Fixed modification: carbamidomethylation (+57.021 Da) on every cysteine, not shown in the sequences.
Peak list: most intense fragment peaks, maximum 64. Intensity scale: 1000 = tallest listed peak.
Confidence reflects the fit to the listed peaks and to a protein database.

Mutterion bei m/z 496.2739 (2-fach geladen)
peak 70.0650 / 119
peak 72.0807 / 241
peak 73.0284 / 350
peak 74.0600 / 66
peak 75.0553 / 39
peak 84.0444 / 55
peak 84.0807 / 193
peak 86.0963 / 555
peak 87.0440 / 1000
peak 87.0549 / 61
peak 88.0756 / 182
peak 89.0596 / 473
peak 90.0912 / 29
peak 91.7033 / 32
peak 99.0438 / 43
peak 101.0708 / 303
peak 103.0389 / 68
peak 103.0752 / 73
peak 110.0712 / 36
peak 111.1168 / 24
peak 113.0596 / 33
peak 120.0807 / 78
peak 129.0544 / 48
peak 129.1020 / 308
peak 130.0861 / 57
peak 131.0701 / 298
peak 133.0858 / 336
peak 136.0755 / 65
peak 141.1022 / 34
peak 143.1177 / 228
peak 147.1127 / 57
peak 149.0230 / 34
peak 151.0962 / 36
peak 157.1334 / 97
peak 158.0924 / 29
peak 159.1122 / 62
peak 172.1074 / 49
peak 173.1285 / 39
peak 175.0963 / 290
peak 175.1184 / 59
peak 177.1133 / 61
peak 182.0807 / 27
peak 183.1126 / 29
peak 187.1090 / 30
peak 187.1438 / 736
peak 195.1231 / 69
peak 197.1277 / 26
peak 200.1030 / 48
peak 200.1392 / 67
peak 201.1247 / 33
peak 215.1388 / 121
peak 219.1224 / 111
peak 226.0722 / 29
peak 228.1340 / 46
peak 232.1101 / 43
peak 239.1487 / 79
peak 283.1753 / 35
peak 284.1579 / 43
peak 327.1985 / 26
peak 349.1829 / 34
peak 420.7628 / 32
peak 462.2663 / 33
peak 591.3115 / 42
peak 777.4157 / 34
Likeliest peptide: TLSVEISSR
Estimated probability: 0.70
Could also be: something else (prob. 0.30)
Neutral mass: 990.533 Da
Fragment annotation: 175.12 (y1), 349.18 (y3), 462.27 (y4), 591.31 (y5), 777.42 (y7), 215.14 (b2), 158.09 (y1-NH3), 197.13 (b2-H2O), 284.16 (b3-H2O), 74.06 (a1), 187.14 (a2), 72.08 (imm V), 84.04 (imm E-H2O), 86.10 (imm L/I)

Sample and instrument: Experimental condition: genotype: wild type. The proteins had been digested by trypsin. The fragments were produced by HCD.